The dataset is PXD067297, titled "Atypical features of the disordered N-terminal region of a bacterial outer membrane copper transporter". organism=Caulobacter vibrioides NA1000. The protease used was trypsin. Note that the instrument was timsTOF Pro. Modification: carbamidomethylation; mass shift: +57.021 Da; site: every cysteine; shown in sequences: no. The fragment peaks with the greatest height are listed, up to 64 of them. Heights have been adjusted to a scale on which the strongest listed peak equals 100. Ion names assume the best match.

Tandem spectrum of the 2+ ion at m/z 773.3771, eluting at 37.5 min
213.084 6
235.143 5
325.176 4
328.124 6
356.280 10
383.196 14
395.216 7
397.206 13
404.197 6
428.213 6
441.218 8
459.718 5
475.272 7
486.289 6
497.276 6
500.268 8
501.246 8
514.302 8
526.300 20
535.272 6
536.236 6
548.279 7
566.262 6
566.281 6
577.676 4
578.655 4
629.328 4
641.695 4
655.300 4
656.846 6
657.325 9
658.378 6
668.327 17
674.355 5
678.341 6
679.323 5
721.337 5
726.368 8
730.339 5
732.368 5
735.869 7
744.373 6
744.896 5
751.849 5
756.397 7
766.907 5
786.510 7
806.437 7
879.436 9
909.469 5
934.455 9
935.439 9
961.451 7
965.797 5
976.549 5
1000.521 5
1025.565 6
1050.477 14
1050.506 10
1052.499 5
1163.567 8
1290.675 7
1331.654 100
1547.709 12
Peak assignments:
ion	m/z
y9	1050.477
y10 +L	1163.567
y12 +PA	1331.654
b4	383.196
b7 +LDG	668.327
y8-NH3²⁺	459.718
y12-H2O²⁺	657.325
internal DPAL	397.206
internal QIDA	428.213
Assignment: VDPALDGFEQIDAR
Probability: 55%
Neutral mass: 1544.740 Da